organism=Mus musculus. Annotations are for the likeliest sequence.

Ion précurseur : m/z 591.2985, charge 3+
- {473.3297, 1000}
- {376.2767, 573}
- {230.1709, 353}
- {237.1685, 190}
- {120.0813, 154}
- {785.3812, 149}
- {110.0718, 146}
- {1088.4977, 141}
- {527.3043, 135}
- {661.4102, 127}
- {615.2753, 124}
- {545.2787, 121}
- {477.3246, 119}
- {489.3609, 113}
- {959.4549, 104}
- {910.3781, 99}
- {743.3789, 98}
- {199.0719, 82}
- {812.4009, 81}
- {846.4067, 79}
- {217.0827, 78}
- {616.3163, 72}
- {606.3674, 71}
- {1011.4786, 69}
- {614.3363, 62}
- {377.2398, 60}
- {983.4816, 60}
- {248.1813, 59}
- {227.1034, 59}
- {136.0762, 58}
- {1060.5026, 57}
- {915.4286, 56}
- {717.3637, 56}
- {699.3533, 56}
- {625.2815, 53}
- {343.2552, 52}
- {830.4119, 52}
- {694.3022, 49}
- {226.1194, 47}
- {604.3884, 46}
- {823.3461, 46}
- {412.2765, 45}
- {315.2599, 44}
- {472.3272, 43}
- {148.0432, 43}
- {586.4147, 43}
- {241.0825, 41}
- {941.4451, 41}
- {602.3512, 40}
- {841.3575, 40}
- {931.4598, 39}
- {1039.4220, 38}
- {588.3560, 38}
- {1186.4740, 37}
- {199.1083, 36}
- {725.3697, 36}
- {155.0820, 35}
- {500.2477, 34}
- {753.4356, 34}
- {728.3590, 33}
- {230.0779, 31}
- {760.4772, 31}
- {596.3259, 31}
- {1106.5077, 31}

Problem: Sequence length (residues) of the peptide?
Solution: Length: 11 residues.

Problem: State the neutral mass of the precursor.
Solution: By the relation M = (m/z − 1.00728) × 3, M is 1770.874 Da.

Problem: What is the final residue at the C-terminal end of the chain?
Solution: K, lysine.

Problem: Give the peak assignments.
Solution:
376.2767  y1
473.3297  y2
237.1685  y2++
586.4147  y3
343.2552  b1
625.2815  b3
841.3575  b5
1186.4740  b8
412.2765  b2-H3PO4
527.3043  b3-H3PO4
614.3363  b4-H3PO4
694.3022  b4-H2O
743.3789  b5-H3PO4
823.3461  b5-H2O
830.4119  b6-H3PO4
910.3781  b6-H2O
959.4549  b7-H3PO4
1039.4220  b7-H2O
1088.4977  b8-H3PO4
315.2599  a1
199.0719  SE-H2O internal
217.0827  SE internal
230.1709  whole tag

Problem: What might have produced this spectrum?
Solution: {"[TMT6plex]-IS[Phospho]DSESEELPK[TMT6plex]": 0.99}

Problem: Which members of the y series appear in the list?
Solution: y1, y2 and y3.